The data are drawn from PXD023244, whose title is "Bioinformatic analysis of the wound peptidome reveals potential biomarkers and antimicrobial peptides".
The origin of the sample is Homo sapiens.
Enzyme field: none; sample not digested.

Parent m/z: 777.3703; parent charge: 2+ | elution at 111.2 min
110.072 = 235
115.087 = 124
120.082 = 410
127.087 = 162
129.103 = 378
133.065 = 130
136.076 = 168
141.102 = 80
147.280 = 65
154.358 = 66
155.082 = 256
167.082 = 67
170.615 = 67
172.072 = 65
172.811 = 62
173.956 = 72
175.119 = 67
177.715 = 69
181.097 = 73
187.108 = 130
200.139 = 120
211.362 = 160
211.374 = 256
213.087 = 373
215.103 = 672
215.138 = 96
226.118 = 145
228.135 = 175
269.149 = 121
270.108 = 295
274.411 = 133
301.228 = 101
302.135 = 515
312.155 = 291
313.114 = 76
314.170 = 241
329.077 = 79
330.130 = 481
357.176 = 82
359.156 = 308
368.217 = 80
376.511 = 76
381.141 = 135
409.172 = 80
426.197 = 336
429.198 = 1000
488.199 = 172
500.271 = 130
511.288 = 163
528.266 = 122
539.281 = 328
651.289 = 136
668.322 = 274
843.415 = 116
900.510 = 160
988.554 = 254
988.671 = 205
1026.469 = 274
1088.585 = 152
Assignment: VDVDVPDVNIEGPDA
Match probability: 0.99
Molecular formula: C66H104N16O27
Monoisotopic mass: 1552.7257 Da
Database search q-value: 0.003
Taxon: Homo sapiens
Precursor neutral mass: 1552.726 Da
Order taken from the database: V1-D2, P6-I10, P13-A15
Marked peaks:
ion	m/z
a2	187.11
b2	215.10
internal GPD	270.11
y3	302.14
internal DVP	312.16
b3	314.17
internal DVD	330.13
internal NIE	357.18
y4	359.16
internal PDVN	426.20
b4	429.20
y5	488.20
a5	500.27
b5	528.27
internal PDVNI	539.28
internal PDVNIE	668.32
y10	1026.47